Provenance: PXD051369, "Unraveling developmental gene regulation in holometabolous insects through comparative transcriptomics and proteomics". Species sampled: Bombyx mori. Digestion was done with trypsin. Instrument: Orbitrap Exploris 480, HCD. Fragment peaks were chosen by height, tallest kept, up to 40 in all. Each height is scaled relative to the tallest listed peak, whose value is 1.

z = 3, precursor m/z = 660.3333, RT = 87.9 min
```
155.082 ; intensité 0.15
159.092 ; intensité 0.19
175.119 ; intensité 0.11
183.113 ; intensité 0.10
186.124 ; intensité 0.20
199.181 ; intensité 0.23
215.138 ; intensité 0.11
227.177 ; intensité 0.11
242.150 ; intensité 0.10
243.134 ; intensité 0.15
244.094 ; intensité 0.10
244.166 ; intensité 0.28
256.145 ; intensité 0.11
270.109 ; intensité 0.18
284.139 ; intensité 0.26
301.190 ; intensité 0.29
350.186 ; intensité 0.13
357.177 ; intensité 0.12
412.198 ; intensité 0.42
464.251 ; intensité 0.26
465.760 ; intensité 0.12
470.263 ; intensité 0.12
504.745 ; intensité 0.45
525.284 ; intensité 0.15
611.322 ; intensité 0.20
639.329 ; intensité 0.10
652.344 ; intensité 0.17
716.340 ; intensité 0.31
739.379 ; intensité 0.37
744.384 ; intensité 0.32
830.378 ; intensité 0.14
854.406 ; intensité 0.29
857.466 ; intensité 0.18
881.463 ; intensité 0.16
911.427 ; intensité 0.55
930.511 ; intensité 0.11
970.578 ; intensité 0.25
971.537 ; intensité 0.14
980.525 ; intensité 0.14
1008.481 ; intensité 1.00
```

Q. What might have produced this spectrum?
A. {"FGKPWQLNPGDGAFYGPK": 0.99}

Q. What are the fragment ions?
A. int PG (155.082); W immonium (159.092); int GK (186.124); int QL (242.150); int DGA (244.094); y(2) (244.166); int PW-28 (256.145); int PGD (270.109); int PW (284.139); y(3) (301.190); int PWQ (412.198); y(4) (464.251); y(10)^2 (504.745); int PWQL (525.284); y(5) (611.322); int PWQLN (639.329); y(7) (739.379); b(6) (744.384); y(8) (854.406); b(7) (857.466); y(9) (911.427); y(10) (1008.481)

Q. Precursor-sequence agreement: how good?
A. The calculated m/z equals 660.3319; accordingly, the error equals +2.2 ppm.

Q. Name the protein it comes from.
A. threonine--tRNA ligase (A0A8R1WPS3), residues 522 to 539; number of other genes with the same peptide: 1.

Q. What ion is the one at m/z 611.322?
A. Peak at m/z 611.322, assigned y(5): the last 5 residues (FYGPK), charge 1+.